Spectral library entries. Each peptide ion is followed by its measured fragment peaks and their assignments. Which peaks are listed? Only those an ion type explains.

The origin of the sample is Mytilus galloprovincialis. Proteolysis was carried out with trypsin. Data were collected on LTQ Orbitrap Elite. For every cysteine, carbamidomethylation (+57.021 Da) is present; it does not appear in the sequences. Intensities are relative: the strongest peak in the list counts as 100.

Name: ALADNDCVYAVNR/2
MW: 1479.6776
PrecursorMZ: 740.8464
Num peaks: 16
133.043 12 imm(C(cam))
136.076 44 imm(Y)
157.134 100 a2
158.092 12 y1-17
175.119 41 y1
185.128 40 b2
272.135 31 y2-17
289.162 17 y2
388.229 13 y3
459.268 18 y4
622.331 63 y5
721.398 23 y6
881.428 38 y7
996.452 11 y8
1110.493 18 y9
1296.556 14 y11
Chance of being right: 0.99

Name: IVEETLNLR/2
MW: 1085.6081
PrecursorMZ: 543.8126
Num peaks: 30
102.055 10 imm(E)
158.092 7 y1-17
175.119 39 y1
185.165 91 a2
187.144 10 int. TL-28
200.139 13 int. LN-28
201.123 7 int. VE-28
213.087 10 int. ET-18
213.160 18 b2
215.139 7 int. TL
228.134 15 int. LN
229.118 11 int. VE
231.098 14 int. ET
241.081 6 int. EE-18
259.092 12 int. EE
271.177 12 y2-17
288.203 10 y2
329.182 8 int. TLN
342.129 18 int. EET-18
360.140 17 int. EET
385.219 16 y3-17
402.245 11 y3
515.330 16 y4
598.365 5 y5-18
616.378 46 y5
727.409 7 y6-18
745.421 35 y6
856.453 12 y7-18
874.463 100 y7
973.533 30 y8
Chance of being right: 0.99

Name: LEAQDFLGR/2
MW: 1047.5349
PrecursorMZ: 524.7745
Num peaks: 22
102.055 21 imm(E)
120.081 51 imm(F)
172.108 13 int. AQ-28
175.119 48 y1
200.103 26 int. AQ
215.113 17 y2-17
215.139 100 a2
232.140 25 y2
235.107 12 int. DF-28
243.134 60 b2
244.092 23 int. QD
263.102 16 int. DF
315.130 38 int. AQD
328.198 19 y3-17
345.224 21 y3
391.159 17 int. QDF
492.293 95 y4
607.320 61 y5
718.349 30 y6-17
735.375 23 y6
806.416 64 y7
935.453 42 y8
Chance of being right: 0.99

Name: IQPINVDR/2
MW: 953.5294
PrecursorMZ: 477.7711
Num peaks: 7
175.119 100 y1
225.124 13 b2-17
273.120 16 y2-17
325.186 22 int. PIN
503.256 27 y4
616.341 27 y5
713.393 70 y6
Chance of being right: 0.98